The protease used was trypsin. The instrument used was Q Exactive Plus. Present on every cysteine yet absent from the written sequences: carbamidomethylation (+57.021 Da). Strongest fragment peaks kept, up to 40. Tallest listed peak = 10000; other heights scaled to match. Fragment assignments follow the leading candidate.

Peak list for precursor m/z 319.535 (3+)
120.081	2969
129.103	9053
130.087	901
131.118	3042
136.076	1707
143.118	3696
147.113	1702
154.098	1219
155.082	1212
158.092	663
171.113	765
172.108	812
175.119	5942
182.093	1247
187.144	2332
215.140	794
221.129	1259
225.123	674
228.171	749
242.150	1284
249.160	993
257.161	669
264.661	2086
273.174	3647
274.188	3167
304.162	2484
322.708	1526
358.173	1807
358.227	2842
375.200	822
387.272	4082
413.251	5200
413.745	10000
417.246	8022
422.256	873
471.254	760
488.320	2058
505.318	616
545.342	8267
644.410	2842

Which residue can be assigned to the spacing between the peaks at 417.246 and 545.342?
Measured gap 128.096 versus residue mass 128.095: a match to lysine (K).

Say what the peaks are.
  175.12 y1
  304.16 y2
  417.25 y3
  545.34 y4
  273.17 y4++
  644.41 y5
  322.71 y5++
  358.23 y6++
  422.26 y7++
  242.15 b2
  158.09 y1-NH3
  264.66 y4-NH3++
  413.25 y7-H2O++
  413.75 y7-NH3++
  225.12 b2-NH3
  143.12 internal AV-CO
  171.11 internal AV
  228.17 internal VK

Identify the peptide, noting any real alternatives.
{"LQAVKLER": "99%"}

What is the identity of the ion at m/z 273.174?
For m/z 273.174, the assignment is y4++: the last 4 residues (KLER), charge 2+.

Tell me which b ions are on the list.
b2.

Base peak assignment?
That's y7-NH3++ at m/z 413.745, in other words the last 7 residues (QAVKLER), charge 2+ after loss of ammonia.

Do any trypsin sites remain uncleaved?
The chain stayed uncut after K5, which makes 1.